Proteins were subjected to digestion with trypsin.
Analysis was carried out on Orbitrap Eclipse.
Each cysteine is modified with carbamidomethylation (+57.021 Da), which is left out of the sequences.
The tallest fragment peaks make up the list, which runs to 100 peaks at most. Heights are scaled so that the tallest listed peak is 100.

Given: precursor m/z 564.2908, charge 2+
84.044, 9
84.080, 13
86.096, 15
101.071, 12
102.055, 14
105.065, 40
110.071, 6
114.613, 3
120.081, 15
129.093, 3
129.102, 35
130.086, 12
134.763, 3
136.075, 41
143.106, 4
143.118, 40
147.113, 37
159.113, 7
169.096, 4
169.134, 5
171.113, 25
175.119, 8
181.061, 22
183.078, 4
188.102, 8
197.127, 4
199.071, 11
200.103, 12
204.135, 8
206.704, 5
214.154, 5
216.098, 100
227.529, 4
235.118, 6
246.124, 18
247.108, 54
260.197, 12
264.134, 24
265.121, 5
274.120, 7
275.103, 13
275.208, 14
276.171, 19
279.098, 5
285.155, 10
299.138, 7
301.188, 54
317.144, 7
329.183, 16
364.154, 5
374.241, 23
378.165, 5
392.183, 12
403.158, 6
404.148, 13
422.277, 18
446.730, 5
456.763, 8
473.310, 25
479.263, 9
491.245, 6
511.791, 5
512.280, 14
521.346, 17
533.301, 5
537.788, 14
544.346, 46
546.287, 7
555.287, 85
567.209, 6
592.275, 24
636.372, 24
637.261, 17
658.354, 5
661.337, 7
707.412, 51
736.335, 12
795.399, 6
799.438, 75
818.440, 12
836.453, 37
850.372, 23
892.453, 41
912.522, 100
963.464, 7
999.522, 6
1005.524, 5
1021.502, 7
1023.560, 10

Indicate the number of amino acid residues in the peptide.
Its length is 9 residues.

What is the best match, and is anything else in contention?
QYEYAVNLK
Estimated confidence: firm

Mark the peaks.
{"84.044": "immonium E-H2O", "84.080": "immonium K-NH3", "86.096": "immonium L/I", "101.071": "a1", "102.055": "immonium E", "129.102": "y1-H2O", "130.086": "y1-NH3", "136.075": "immonium Y", "147.113": "y1", "260.197": "y2", "264.134": "a2", "274.120": "b2-H2O", "275.103": "b2-NH3", "285.155": "int(AVN)", "364.154": "int(EYA)", "374.241": "y3", "403.158": "b3-H2O", "404.148": "b3-NH3", "473.310": "y4", "544.346": "y5", "555.287": "parent-H2O²⁺", "567.209": "b4-NH3", "637.261": "b5-H2O", "707.412": "y6", "736.335": "b6-H2O", "818.440": "y7-H2O", "836.453": "y7", "850.372": "b7-H2O", "963.464": "b8-H2O", "999.522": "y8"}

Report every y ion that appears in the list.
y1, y2, y3, y4, y5, y6, y7 and y8.

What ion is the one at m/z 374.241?
m/z 374.241 is due to y3, that is, the last 3 residues (NLK), charge 1+.